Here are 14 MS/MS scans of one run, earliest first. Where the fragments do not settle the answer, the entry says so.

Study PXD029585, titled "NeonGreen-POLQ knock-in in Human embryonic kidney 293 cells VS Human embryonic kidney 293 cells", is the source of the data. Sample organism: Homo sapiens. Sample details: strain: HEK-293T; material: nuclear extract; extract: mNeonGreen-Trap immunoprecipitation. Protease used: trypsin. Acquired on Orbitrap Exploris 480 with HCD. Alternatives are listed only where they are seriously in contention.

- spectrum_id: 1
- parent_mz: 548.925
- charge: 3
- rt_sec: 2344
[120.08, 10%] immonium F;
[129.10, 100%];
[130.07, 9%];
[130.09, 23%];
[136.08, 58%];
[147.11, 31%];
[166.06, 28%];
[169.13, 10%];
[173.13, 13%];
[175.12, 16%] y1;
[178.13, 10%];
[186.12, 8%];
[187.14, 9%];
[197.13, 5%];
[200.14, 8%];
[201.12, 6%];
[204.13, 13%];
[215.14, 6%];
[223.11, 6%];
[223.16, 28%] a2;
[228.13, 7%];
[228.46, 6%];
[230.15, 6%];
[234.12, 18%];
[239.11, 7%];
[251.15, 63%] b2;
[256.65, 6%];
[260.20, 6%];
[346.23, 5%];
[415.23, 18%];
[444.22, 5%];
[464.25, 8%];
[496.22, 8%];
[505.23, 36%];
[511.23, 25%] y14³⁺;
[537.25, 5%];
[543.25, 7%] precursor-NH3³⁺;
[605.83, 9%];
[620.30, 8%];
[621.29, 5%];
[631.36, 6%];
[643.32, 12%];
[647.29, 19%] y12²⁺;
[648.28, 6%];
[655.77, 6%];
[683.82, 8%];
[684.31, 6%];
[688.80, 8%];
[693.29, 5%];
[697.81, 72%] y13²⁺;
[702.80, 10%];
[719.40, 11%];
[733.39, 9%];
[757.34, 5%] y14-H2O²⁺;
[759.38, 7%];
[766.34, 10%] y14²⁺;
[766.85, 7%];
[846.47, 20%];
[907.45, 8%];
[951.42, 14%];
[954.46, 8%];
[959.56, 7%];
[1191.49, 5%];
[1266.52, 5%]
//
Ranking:
1. IHTGEKPFACPECGR (90%)
PTMs: none
Chemical formula: C70H109N21O21S2
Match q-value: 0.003
Protein: Zinc finger protein 672 (ZNF672, Q499Z4)
Position in protein: 304-318
Observed mass: 1643.753 Da

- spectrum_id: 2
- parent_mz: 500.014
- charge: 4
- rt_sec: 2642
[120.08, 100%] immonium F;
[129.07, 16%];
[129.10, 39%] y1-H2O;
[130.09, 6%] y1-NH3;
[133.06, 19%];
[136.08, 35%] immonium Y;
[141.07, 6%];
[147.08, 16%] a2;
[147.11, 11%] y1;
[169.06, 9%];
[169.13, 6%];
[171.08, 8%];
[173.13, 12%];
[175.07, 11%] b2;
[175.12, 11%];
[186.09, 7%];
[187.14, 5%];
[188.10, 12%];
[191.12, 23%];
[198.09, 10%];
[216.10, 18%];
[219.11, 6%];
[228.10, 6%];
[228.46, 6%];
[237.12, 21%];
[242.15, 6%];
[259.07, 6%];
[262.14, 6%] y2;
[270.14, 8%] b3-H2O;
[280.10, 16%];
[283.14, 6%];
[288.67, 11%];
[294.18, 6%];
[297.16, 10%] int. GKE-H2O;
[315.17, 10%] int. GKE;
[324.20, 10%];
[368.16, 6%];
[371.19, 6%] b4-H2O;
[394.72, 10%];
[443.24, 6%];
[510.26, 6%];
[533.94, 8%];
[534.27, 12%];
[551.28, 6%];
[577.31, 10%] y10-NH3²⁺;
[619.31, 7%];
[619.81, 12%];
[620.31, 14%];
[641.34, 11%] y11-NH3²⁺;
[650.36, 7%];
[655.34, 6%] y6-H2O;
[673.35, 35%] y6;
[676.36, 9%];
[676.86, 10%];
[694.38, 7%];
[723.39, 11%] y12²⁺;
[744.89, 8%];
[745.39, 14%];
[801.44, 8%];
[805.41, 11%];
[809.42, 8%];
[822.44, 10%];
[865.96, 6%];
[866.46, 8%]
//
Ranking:
1. SSLTYFQQQLKPGKEDK (90%)
PTMs: none
Chemical formula: C89H141N23O29
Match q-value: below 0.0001
Protein: Lysine-specific demethylase 2B (KDM2B, Q8NHM5)
Position in protein: 847-863
Observed mass: 1996.027 Da

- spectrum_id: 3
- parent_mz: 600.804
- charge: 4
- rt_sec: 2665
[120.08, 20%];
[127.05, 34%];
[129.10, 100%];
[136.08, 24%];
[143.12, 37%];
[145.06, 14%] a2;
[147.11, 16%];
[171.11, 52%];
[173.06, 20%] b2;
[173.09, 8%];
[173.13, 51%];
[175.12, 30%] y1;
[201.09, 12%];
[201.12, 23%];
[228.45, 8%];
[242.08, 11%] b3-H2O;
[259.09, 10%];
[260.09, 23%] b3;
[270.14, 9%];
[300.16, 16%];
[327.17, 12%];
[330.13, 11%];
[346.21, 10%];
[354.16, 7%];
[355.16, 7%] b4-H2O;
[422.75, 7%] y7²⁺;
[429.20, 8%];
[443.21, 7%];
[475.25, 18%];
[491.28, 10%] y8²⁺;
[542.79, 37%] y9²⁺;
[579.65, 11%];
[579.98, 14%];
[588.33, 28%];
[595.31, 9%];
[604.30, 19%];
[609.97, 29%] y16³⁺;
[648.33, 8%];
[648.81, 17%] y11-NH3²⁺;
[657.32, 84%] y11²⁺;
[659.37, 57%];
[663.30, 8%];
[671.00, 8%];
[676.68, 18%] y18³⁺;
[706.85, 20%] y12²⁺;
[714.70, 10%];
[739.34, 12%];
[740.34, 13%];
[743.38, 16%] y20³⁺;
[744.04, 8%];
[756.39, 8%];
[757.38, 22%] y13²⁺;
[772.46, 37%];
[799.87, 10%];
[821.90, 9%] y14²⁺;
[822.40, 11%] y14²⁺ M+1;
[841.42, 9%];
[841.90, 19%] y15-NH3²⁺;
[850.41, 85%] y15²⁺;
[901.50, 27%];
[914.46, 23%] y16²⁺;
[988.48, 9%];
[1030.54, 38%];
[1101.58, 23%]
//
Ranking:
1. GDSLSLKGETVNDCHAEIISRR (99%)
PTMs: none
Chemical formula: C98H166N32O36S
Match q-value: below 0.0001
Protein: Double-stranded RNA-specific adenosine deaminase (ADAR, P55265)
Position in protein: 896-917
Observed mass: 2399.187 Da

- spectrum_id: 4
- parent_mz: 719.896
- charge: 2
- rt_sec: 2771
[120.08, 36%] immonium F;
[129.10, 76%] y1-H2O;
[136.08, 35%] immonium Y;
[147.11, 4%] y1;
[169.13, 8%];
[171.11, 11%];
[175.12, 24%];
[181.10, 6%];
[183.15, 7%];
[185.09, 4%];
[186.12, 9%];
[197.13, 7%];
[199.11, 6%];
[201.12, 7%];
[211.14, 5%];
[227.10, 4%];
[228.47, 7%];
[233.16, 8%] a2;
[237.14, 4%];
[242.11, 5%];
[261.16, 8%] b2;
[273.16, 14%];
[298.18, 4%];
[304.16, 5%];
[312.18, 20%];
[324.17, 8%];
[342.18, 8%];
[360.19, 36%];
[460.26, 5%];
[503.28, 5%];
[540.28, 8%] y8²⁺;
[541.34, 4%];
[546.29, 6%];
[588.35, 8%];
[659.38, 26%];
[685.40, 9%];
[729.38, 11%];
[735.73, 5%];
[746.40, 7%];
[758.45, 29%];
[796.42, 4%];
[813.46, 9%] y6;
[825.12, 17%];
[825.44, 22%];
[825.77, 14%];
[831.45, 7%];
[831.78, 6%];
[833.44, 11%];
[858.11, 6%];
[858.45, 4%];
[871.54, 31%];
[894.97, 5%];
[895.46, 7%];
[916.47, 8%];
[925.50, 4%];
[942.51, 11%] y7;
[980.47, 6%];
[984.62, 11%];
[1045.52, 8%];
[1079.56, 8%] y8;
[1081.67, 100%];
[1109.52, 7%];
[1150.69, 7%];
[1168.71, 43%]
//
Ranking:
1. FLVHESFLYRK (90%)
PTMs: none
Chemical formula: C70H103N17O16
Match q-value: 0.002
Protein: FLYWCH-type zinc finger-containing protein 1 (FLYWCH1, Q4VC44)
Position in protein: 609-619
Observed mass: 1437.777 Da

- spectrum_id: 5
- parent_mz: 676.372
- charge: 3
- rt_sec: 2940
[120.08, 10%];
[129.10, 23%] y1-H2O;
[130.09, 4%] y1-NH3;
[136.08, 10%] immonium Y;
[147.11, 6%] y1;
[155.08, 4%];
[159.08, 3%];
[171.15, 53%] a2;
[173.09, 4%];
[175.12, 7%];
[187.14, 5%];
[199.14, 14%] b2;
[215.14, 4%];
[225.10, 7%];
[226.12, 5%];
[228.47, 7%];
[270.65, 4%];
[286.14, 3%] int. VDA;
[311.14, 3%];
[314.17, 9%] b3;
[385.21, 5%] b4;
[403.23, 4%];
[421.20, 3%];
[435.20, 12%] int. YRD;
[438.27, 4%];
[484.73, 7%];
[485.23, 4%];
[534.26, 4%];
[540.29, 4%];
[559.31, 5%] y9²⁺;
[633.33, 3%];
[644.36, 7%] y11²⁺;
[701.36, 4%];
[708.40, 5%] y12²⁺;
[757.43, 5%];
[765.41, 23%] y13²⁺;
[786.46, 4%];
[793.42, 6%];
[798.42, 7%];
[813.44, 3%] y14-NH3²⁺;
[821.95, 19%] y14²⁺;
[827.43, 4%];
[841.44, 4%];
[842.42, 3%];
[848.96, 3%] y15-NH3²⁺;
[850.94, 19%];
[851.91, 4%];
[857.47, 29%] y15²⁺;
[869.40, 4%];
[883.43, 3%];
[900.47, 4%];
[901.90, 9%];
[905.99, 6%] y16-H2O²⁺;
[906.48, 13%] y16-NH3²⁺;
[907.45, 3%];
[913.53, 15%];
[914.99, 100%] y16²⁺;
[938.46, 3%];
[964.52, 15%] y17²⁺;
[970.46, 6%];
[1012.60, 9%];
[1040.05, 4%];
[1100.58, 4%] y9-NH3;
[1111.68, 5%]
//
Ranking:
1. VVDALNQGLPRVPYRDSK (99%)
PTMs: none
Chemical formula: C89H147N27O27
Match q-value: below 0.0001
Protein: Kinesin-like protein KIF22 (KIF22, Q14807)
Position in protein: 307-324
Observed mass: 2026.094 Da
Probably mixed in: KMQQENM[+15.9949]KPQEQLTLEPYERDHAVVVGVYRPPPK, charge 6, m/z 676.01; its peaks: 438.27 [y4], 757.43 [y6], 913.53 [y8], 1012.60 [y9]

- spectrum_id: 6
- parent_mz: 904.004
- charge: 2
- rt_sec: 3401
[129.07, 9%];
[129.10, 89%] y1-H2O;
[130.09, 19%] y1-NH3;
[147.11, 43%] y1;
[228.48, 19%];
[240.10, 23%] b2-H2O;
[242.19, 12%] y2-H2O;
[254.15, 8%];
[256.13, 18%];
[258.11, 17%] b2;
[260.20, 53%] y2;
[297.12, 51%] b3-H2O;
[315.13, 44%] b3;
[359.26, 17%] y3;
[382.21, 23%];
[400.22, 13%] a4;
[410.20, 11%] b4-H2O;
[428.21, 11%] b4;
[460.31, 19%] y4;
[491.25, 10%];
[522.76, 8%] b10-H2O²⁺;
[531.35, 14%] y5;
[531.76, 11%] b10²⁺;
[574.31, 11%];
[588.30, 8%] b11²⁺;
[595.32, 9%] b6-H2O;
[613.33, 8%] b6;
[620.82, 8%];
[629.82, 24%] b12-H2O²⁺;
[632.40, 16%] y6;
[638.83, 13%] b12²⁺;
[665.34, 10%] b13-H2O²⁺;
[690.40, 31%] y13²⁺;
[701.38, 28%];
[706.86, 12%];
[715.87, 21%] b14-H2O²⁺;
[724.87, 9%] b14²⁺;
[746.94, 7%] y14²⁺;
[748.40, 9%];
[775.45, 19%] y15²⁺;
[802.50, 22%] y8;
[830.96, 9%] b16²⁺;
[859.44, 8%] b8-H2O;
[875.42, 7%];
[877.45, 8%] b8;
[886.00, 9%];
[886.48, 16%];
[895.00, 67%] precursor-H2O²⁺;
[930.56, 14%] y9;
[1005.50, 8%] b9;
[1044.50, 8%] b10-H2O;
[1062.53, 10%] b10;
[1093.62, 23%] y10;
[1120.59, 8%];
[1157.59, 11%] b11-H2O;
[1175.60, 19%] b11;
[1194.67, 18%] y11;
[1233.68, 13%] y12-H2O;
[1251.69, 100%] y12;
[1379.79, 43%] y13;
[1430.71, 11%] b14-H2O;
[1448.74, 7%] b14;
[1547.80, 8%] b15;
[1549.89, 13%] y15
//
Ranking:
1. EQGLKGTYQGLTATVLK (99%)
PTMs: none
Chemical formula: C80H135N21O26
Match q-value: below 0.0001
Protein: Tricarboxylate transport protein, mitochondrial (SLC25A1, P53007)
Position in protein: 174-190
Observed mass: 1805.993 Da

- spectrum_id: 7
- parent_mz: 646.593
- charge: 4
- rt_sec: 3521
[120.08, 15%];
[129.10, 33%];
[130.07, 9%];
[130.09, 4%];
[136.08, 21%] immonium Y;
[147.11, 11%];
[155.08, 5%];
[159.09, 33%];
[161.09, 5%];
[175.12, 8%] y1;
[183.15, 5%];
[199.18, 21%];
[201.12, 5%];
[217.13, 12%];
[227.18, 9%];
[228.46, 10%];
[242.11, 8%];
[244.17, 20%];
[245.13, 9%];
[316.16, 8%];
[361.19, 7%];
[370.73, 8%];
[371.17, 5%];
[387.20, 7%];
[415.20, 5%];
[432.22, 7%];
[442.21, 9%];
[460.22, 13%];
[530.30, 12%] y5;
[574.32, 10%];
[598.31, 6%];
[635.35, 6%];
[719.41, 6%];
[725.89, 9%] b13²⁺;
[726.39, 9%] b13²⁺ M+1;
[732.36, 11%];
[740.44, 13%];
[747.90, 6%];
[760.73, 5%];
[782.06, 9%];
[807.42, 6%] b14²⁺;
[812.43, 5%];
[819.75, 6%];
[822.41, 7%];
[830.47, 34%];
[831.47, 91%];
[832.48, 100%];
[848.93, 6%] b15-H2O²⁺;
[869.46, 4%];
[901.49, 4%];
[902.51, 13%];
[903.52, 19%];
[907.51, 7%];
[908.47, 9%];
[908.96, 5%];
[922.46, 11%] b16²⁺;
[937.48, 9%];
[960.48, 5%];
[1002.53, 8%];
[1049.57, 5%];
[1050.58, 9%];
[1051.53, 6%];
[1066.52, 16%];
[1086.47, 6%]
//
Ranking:
1. LRLEEVGAERAPEYTEPLGGLQR (90%)
PTMs: none
Chemical formula: C112H183N33O37
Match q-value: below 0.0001
Protein: Breast cancer metastasis-suppressor 1 (BRMS1, Q9HCU9)
Position in protein: 88-110
Observed mass: 2582.343 Da

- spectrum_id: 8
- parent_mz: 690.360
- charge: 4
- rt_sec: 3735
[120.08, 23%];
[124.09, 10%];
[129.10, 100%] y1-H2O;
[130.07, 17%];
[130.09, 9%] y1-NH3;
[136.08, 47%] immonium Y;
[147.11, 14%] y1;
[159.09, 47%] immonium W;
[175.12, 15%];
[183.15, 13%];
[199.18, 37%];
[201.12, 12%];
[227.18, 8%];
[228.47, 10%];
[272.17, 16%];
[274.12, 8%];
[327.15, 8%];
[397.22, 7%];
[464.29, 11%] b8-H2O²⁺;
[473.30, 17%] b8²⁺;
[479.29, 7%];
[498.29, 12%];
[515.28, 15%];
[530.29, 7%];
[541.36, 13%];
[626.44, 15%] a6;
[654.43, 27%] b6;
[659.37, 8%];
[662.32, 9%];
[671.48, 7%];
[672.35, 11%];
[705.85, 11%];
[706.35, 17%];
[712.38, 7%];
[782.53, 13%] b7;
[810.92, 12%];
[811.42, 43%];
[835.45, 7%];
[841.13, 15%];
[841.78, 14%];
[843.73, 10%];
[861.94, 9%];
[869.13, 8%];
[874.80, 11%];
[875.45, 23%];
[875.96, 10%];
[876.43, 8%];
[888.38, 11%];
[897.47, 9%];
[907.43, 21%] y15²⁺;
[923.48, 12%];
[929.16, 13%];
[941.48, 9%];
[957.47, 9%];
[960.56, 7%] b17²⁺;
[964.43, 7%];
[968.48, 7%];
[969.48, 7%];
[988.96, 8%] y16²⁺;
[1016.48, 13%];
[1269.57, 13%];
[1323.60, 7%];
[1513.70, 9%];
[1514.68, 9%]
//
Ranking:
1. RGILTLKYPIEHGIITNWDDM[+15.9949]EK (90%)
PTMs: oxidation on M21
Chemical formula: C124H196N32O37S
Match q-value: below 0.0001
Observed mass: 2757.411 Da

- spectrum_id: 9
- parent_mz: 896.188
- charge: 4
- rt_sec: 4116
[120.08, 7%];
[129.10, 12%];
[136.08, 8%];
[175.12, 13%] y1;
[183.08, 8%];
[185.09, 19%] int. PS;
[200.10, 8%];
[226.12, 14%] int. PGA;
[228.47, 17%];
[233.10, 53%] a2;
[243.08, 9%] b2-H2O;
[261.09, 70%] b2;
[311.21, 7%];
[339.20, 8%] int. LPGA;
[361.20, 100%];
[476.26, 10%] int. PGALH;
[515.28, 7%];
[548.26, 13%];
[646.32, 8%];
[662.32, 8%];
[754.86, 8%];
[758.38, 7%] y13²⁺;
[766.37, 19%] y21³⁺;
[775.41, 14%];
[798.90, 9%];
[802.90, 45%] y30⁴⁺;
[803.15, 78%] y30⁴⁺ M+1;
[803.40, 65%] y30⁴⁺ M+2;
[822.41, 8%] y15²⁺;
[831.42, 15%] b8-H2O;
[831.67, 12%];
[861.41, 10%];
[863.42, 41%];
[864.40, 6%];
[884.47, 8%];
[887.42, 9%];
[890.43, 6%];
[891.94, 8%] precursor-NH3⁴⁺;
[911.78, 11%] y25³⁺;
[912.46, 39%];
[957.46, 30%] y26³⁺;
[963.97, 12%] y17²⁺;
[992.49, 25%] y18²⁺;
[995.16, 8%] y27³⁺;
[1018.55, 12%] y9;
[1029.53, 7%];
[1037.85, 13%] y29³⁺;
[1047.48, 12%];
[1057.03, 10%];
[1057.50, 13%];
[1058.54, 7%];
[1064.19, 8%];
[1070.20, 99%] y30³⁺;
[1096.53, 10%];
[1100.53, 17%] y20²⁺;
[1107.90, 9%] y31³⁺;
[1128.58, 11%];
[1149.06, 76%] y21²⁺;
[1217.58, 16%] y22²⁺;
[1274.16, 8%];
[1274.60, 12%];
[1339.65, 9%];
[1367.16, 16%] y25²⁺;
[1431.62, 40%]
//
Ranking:
1. EMLPGALHGELHPSEGPWGAPREDMTPLNLSSR (90%)
PTMs: none
Chemical formula: C155H241N45O49S2
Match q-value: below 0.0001
Protein: Protein Wiz (WIZ, O95785)
Position in protein: 1188-1220
Observed mass: 3580.723 Da

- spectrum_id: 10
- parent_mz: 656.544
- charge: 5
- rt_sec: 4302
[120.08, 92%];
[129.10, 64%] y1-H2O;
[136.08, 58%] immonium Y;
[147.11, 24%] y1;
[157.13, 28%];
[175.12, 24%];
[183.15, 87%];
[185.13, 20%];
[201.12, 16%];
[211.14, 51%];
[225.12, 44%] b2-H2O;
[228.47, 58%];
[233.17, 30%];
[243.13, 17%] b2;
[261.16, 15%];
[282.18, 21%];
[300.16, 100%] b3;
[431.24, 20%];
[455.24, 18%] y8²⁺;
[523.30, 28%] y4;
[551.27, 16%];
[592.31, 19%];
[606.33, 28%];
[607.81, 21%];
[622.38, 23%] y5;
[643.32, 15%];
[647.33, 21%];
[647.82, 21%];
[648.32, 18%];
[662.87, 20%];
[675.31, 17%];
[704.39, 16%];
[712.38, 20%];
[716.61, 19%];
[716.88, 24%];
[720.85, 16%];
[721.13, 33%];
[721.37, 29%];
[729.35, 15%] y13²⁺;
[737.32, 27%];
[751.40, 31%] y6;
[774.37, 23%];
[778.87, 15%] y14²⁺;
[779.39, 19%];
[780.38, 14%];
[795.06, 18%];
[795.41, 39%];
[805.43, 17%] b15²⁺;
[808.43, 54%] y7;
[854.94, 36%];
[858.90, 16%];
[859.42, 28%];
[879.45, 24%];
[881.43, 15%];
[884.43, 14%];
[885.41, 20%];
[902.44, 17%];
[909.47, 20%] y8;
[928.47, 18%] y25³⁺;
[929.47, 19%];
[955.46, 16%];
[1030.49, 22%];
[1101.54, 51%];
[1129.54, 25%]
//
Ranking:
1. [+42.0106]-SIGVPIKVLHEAEGHIVTCETNTGEVYRGK (90%)
PTMs: acetylation on the N-terminus
Chemical formula: C143H232N40O46S
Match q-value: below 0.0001
Protein: Small nuclear ribonucleoprotein Sm D3 (SNRPD3, P62318)
Position in protein: 2-31
Observed mass: 3277.684 Da

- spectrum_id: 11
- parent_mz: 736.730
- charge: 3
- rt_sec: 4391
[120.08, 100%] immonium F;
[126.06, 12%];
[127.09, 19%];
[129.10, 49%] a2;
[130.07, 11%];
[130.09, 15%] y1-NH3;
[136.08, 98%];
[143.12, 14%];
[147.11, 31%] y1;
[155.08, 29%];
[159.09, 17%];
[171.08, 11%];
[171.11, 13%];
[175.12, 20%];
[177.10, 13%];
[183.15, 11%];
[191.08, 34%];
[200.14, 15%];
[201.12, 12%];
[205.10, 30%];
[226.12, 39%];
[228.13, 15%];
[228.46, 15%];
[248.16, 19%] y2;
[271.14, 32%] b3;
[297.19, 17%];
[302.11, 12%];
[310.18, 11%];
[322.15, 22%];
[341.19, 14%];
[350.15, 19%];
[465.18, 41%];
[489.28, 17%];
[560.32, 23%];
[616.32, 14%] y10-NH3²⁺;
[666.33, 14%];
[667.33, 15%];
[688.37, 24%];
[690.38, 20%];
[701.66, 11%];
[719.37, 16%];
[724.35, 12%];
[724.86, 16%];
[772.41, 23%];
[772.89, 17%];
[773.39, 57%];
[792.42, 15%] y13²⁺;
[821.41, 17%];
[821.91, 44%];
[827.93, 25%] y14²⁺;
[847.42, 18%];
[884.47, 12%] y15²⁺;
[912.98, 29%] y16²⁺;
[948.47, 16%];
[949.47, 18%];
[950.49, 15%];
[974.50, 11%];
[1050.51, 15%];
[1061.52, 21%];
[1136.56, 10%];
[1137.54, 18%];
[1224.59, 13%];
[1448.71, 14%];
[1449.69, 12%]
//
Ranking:
1. VGNLGLATSFFNERNINITK (90%)
PTMs: none
Chemical formula: C98H158N28O30
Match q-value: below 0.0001
Protein: ATP-dependent RNA helicase DDX3X (DDX3X, O00571)
Position in protein: 535-554
Observed mass: 2207.168 Da
Probably mixed in: GPAVGIDLGTTYSCVGVFQHGK, charge 3, m/z 736.04; its peaks: 155.08 [b2], 226.12 [b3], 772.41 [y7], 1061.52 [y10], 1224.59 [y11]

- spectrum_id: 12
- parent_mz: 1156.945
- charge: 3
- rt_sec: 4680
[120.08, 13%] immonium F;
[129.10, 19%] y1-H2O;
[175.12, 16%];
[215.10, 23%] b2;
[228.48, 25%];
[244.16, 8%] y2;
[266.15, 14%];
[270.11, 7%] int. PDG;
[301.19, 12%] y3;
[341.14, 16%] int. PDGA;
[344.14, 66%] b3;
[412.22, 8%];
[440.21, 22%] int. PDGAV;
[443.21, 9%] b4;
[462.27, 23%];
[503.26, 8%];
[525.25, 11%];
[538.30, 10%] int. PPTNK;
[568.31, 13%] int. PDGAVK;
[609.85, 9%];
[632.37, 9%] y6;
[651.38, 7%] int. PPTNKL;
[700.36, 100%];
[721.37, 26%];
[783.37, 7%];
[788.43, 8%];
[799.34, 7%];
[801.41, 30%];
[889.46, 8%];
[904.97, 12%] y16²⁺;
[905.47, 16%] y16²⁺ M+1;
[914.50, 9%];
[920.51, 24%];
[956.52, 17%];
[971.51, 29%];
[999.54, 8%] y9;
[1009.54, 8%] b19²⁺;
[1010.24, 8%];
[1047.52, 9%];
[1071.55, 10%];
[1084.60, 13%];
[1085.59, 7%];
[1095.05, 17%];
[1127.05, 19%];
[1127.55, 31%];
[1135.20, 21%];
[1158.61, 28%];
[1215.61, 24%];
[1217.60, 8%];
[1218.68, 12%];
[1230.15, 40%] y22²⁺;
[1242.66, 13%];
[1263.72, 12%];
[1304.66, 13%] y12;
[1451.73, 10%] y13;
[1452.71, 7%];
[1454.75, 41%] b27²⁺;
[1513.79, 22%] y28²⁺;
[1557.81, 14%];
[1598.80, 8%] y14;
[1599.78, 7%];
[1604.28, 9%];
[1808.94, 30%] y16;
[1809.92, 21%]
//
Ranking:
1. VDEVPDGAVKPPTNKLPIFFFGTHETAFLGPK (90%)
PTMs: none
Chemical formula: C164H246N38O45
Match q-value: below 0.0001
Protein: PC4 and SFRS1-interacting protein (PSIP1, O75475)
Position in protein: 25-56
Observed mass: 3467.813 Da
Probably mixed in: GAMPPAPVPAGTPAPPGPATMM[+15.9949]PDGTLGLTPPTTER, charge 3, m/z 1156.57; its peaks: 175.12 [y1], 525.25 [b6], 700.36 [y6], 721.37 [b8], 801.41 [y7], 889.46 [b10], 971.51 [y9], 1047.52 [b12], 1084.60 [y10], 1215.61 [b14], 1242.66 [y12]

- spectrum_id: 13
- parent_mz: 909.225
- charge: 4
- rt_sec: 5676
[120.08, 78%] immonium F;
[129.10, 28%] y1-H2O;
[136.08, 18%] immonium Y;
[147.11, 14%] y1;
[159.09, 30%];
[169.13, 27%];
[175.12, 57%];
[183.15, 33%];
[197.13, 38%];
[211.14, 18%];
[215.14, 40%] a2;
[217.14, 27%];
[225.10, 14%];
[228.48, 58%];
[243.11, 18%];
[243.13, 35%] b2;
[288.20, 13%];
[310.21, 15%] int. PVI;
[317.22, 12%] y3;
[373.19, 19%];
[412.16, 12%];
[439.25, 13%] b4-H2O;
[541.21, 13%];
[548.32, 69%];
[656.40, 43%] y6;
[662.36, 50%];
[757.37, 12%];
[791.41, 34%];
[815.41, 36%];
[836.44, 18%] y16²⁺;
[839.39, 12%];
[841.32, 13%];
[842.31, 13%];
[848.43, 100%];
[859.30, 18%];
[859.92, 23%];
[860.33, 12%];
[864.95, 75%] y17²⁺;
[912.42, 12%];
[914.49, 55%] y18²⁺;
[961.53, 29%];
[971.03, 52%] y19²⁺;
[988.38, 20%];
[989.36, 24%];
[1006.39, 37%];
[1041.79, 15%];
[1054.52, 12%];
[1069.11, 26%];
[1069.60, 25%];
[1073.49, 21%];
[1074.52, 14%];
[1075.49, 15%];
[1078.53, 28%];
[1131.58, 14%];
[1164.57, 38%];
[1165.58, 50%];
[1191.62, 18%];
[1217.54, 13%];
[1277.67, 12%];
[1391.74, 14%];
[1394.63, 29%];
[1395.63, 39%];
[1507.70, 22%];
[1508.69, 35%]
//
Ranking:
1. ELLTEFGYKGEETPVIVGSALCALEGRDPELGLK (60%)
2. anything else (40%)
Observed mass: 3632.871 Da

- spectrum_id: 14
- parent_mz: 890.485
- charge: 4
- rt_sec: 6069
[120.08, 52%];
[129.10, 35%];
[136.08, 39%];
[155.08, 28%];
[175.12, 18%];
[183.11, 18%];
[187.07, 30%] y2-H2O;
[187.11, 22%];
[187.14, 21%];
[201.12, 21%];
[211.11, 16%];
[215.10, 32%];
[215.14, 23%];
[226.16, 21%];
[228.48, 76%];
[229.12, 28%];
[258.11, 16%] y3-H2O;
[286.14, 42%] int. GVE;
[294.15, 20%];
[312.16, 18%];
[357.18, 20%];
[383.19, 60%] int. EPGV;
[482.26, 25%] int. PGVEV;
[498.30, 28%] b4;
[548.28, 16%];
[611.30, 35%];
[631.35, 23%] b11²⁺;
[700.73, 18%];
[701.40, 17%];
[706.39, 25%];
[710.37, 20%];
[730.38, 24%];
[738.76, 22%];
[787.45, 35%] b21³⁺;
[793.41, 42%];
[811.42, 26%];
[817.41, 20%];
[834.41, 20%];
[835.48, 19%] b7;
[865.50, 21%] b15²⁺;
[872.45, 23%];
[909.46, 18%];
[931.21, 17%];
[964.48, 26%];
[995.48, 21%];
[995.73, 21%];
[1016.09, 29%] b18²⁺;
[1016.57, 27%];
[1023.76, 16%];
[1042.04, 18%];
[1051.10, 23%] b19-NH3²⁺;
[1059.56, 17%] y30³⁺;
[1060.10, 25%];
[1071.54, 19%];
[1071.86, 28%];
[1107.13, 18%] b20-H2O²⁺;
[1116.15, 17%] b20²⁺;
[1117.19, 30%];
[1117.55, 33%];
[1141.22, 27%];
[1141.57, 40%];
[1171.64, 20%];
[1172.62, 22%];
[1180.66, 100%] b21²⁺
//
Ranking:
1. RLIDLHSPSEIVKQITSISIEPGVEVEVTIADA (90%)
PTMs: none
Chemical formula: C157H264N40O53
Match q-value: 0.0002
Protein: Small ribosomal subunit protein uS10 (RPS20, P60866)
Position in protein: 87-119
Observed mass: 3557.911 Da